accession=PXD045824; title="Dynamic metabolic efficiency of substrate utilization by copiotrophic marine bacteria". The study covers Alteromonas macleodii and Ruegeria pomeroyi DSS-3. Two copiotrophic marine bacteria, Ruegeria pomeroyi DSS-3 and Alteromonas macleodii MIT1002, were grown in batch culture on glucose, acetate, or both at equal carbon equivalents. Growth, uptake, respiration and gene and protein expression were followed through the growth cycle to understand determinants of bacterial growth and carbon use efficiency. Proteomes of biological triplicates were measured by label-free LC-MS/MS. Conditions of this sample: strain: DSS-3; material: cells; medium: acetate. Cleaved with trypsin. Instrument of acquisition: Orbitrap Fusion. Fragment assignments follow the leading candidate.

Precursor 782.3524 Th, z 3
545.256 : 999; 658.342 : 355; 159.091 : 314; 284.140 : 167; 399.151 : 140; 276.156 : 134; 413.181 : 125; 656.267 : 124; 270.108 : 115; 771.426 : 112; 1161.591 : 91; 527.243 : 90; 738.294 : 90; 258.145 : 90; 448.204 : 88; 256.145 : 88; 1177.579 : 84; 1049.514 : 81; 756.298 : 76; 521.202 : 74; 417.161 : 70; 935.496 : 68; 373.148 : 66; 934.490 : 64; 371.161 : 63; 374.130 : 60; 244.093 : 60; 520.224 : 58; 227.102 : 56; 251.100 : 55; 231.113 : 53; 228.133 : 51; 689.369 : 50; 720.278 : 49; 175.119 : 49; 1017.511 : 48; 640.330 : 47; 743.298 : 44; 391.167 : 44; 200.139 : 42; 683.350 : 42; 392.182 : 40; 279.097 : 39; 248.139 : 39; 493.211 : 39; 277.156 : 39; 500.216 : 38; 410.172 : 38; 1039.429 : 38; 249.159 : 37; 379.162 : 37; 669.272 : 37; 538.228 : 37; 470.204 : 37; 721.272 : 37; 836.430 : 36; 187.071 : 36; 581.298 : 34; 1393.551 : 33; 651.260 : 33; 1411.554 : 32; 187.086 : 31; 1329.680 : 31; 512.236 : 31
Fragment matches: y5 (545.256), y6 (658.342), immonium W (159.091), internal-PW (284.140), internal-PGDE (399.151), y2 (276.156), internal-PWE (413.181), internal-PWEGAD (656.267), internal-PGD (270.108), y7 (771.426), y5-H2O (527.243), b6-H2O (738.294), y2-H2O (258.145), y4 (448.204), internal-PW-CO (256.145), y11 (1177.579), y9 (1049.514), b6 (756.298), b4-NH3 (521.202), y8 M+1 (935.496), b3-H2O (373.148), y8 (934.490), b3-NH3 (374.130), internal-GAD (244.093), b4-H2O (520.224), y6-H2O (640.330), b3 (391.167), internal-DYI (392.182), internal-DY (279.097), a2 (248.139), internal-YI (277.156), internal-SPWE (500.216), internal-FDF (410.172), b8 (1039.429), internal-YI-CO (249.159), b5 (669.272), b4 (538.228), internal-PWEG (470.204), internal-EG (187.071), b12-H2O (1393.551), b5-H2O (651.260), b12 (1411.554), y3-H2O^2 (187.086)
Possible identities:
  QFDFMSPWEGADYILPGDEK (confidence 99%)
Modified residues: none; Molecular formula: C108H149N23O34S; Theoretical neutral mass: 2344.0358 Da; Precursor error: -0.2 ppm; Intensity explained: 81%; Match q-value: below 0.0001; Protein: NADH-quinone oxidoreductase subunit C (nuoC, Q5LPR5); Position in protein: 178-197; Species: Ruegeria pomeroyi; Measured neutral mass: 2344.035 Da